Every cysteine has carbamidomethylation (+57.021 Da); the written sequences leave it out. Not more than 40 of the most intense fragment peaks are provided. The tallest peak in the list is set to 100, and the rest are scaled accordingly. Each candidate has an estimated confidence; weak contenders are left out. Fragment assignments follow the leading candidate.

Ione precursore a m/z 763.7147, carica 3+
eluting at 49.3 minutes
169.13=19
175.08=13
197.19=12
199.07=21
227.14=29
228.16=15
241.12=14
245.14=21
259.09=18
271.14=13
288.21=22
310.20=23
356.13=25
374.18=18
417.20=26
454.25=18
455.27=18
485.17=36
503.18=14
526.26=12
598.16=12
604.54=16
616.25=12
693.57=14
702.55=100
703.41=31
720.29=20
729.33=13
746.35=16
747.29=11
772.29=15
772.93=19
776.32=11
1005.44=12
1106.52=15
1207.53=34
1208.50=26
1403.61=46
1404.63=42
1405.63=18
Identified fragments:
  310.20 y2 +YK
  526.26 y4 +SE
  776.32 y6 +HL
  1005.44 y8 +TQ
  1106.52 y9 +T
  1207.53 y10 +T
  604.54 y10²⁺
  1403.61 y12 +PV
  702.55 y12²⁺
  245.14 b2 +ED
  374.18 b3 +E
  503.18 b4 +E
  616.25 b5 +L
  729.33 b6 +L
  227.14 b2-H2O
  356.13 b3-H2O
  485.17 b4-H2O
  598.16 b5-H2O
  693.57 b12²⁺ or y12-H2O²⁺
  1208.50 y10 iso1
  1404.63 y12 iso1
Best hit: EDEELLR(cit)PVTTTQHLSEYK - 99%
Chemical formula: C99H157N25O37; Error: +2.2 ppm; Measured neutral mass: 2288.122 Da

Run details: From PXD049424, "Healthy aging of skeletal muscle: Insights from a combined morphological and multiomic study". The material is from Homo sapiens. Recorded for this sample: material: skeletal muscle biopsy; clinical group: healthy (no neuromuscular disorder); extract: whole tissue protein lysate, tryptic digest. Digestion of the proteins employed trypsin. Run on Orbitrap Fusion Lumos, fragmented with HCD. Fragment masses are of low resolution, good to about 0.5 m/z.